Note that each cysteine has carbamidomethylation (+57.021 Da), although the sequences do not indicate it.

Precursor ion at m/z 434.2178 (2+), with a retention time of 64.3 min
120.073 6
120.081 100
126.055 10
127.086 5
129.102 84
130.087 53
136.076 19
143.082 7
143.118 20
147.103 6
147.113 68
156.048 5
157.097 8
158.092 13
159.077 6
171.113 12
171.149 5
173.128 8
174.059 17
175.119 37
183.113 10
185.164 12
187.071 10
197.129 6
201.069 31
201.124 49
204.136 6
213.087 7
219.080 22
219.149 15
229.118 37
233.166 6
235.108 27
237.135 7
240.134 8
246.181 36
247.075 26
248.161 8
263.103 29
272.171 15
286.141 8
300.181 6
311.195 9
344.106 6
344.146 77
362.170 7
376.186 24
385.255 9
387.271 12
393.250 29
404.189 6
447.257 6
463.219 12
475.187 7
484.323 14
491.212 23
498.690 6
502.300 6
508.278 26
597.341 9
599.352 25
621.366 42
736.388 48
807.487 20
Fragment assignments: 147.113 y1 | 246.181 y2 | 393.250 y3 | 508.278 y4 | 621.366 y5 | 736.388 y6 | 247.075 b2 | 475.187 b4 | 129.102 y1-H2O | 130.087 y1-NH3 | 219.080 a2 | 344.146 internal-DID | 362.170 internal-DFV | 376.186 internal-IDF | 491.212 internal-DIDF | 120.081 imm. F
Peptide: MDIDFVK (confidence 0.99)
Modified residues: none | Precursor mass error: +0.3 ppm | Backbone bonds with an ion: 6 of 6 | Measured neutral mass: 866.421 Da | Residues whose order the peaks leave open: none

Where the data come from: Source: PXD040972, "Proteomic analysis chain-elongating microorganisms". Experimental condition: organism: Clostridium kluyveri-dominated enrichment culture; material: cell pellet; medium: mineral medium. Protein cleavage by trypsin. Precursors were fragmented using HCD; instrument: Q Exactive.